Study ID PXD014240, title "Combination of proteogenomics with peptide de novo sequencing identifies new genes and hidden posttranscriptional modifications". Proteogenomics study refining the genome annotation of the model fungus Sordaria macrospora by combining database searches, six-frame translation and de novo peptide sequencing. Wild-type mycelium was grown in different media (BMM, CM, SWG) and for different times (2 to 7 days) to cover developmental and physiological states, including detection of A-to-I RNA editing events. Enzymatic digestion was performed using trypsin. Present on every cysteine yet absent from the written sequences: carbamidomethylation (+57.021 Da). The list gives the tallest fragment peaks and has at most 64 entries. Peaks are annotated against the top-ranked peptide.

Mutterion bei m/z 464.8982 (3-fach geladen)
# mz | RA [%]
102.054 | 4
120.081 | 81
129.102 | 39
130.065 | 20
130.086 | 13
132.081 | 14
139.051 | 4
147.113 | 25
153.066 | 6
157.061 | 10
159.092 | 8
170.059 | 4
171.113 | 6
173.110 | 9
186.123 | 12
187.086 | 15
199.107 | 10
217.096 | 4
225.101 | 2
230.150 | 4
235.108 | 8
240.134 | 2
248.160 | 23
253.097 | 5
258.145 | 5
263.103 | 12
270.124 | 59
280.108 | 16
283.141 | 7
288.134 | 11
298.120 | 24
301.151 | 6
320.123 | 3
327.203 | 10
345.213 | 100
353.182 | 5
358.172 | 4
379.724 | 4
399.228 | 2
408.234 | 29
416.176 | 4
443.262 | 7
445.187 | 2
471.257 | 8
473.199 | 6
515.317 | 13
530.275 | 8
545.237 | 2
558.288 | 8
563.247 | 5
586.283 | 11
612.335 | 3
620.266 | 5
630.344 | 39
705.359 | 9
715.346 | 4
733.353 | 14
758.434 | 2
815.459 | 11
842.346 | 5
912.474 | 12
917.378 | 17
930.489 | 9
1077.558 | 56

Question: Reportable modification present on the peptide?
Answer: No, nothing to report.

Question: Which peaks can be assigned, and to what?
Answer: 102.054 is a1+, 120.081 is imm(F), 129.102 is y1-H2O+, 130.086 is y1-NH3+, 147.113 is y1+, 159.092 is imm(W), 171.113 is int GI, 173.110 is y3++, 186.123 is int GK, 199.107 is int PT, 230.150 is y2-H2O+, 235.108 is int FD-CO, 248.160 is y2+, 263.103 is int FD, 288.134 is a2+, 298.120 is b2-H2O+, 301.151 is int DGK, 320.123 is int FDG, 327.203 is y3-H2O+, 345.213 is y3+, 358.172 is int GKDG, 379.724 is y7++, 399.228 is y8-H2O++, 408.234 is y8++, 416.176 is int DGKD, 445.187 is b3-H2O+, 515.317 is y5+, 530.275 is y10-H2O++, 612.335 is y6-H2O+, 630.344 is y6+, 758.434 is y7+, 815.459 is y8+, 912.474 is y9-H2O+, 917.378 is b8-H2O+, 930.489 is y9+, 1077.558 is y10+

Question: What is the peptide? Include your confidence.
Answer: EWFDGKDGIPTK
How sure: very high

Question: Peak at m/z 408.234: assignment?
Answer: That peak, m/z 408.234, is y8++: the last 8 residues (GKDGIPTK), charge 2+.

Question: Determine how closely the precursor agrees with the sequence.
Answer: The theoretical value, m/z 464.8980, yields a relative error of +0.5 ppm.

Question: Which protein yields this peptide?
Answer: Coronin (SMACR_02227, A0A8S8ZN49), residues 380 to 391.